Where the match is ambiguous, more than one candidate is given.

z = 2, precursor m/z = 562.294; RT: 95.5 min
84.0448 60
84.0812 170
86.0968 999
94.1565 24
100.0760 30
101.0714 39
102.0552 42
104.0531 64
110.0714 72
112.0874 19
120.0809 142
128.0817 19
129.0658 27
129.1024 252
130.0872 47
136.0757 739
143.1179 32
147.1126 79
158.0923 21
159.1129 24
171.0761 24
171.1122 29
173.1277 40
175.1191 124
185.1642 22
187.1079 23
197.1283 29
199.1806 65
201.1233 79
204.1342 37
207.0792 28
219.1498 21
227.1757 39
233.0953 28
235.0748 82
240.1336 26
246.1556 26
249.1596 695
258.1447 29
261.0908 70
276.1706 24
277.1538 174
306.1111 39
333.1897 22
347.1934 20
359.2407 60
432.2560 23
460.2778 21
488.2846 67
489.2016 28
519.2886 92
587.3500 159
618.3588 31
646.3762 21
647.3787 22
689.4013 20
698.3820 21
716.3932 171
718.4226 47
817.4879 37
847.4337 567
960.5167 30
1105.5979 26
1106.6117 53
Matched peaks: y1 175.1191 | y2 246.1556 | y3 359.2407 | y4 488.2846 | y5 587.3500 | y6 716.3932 | y7 847.4337 | y8 960.5167 | b2 277.1538 | y1-NH3 158.0923 | y6-H2O 698.3820 | a2 249.1596 | internal ME-CO 233.0953 | internal ME 261.0908 | internal MEVE 489.2016 | immonium E-H2O 84.0448 | immonium L/I 86.0968 | immonium E 102.0552 | immonium M 104.0531 | immonium R-NH3 112.0874 | immonium Y 136.0757
Possible peptides:
  YIMEVEIAR	0.99
Modified residues: none; Molecular formula: C50H82N12O15S; Share of listed intensity explained: 67%; Backbone bonds with an ion: 8 of 8; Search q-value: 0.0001; Stretches of unproven order: none

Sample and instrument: Species sampled: Taeniopygia guttata. Sample conditions: run type: fraction series; extract: RIPA buffer protein extract, SDS-PAGE in-gel tryptic digest. The digest was prepared with trypsin. Data were collected with HCD fragmentation on Q Exactive.